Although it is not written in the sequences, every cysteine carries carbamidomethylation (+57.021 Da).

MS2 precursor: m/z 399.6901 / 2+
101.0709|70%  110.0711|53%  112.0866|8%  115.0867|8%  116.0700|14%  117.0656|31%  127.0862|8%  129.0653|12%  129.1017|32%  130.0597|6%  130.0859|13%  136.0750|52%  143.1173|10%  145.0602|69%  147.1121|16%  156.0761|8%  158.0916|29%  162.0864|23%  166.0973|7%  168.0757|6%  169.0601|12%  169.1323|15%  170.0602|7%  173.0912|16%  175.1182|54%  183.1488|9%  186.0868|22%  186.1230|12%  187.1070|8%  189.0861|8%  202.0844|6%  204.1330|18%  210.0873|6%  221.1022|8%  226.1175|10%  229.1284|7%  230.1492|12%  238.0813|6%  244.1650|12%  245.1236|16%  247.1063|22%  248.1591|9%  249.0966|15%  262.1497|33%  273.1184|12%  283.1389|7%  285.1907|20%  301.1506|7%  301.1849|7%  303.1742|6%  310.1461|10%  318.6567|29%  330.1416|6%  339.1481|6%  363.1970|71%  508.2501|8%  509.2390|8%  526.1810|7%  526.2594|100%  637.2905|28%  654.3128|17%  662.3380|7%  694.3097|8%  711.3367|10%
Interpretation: SGQYTSR - 99%
PTMs: none | Calculated mass: 797.3668 Da | Share of listed intensity explained: 57% | Cleavages seen: 6 of 6 | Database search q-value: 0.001 | Source protein: Sedoheptulose-bisphosphatase (DASC09_021850, A0AAV5QK36)
Labelled peaks: 175.1182 -> y1, 262.1497 -> y2, 363.1970 -> y3, 526.2594 -> y4, 654.3128 -> y5, 711.3367 -> y6, 145.0602 -> b2, 273.1184 -> b3, 158.0916 -> y1-NH3, 508.2501 -> y4-H2O, 637.2905 -> y5-NH3, 318.6567 -> y5-H2O²⁺, 694.3097 -> y6-NH3, 117.0656 -> a2, 245.1236 -> a3, 186.0868 -> int GQ, 189.0861 -> int TS, 101.0709 -> imm Q, 112.0866 -> imm R-NH3, 136.0750 -> imm Y

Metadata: Material from Saccharomycopsis capsularis was analysed. Conditions of this sample: strain: CBS5638; material: cells; time: 3 days (vegetative growth); medium: YPD agar. Proteins were subjected to digestion with trypsin. The mass spectrometer used was Q Exactive, with HCD as the fragmentation method.